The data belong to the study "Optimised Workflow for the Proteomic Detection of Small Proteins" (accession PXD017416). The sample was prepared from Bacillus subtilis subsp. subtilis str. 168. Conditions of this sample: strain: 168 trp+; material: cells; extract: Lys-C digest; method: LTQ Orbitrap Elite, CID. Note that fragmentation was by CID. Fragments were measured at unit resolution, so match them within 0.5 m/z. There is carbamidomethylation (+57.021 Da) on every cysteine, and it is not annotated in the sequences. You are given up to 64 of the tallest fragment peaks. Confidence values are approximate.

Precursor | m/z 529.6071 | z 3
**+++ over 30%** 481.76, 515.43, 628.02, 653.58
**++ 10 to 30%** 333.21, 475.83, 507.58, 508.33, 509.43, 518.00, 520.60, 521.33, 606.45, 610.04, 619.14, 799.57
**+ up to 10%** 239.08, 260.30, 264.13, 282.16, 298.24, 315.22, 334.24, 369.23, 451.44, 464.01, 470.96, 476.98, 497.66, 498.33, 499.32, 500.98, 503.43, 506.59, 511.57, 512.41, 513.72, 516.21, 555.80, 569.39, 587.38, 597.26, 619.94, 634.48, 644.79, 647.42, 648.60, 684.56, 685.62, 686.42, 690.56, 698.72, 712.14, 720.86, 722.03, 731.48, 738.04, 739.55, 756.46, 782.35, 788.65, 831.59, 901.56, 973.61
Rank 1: [Carbamyl]-THSFAVPRSVEWK - 90%
PTMs: carbamylation on the N-terminus
Mass error: -0.4 ppm
Share of listed intensity explained: 35%
Protein match: Methylthioribose-1-phosphate isomerase (mtnA, O31662)
Taxon: Bacillus subtilis
Neutral mass: 1585.799 Da
Order taken from the database: F4-A5, P7-E11
Matched peaks: 333.21 y2, 901.56 y7, 451.44 y7²⁺, 500.98 y8²⁺, 610.04 y10²⁺, 653.58 y11²⁺, 481.76 y12³⁺, 282.16 b2, 369.23 b3, 587.38 b5, 686.42 b6, 628.02 b11²⁺, 720.86 b12²⁺, 264.13 b2-H2O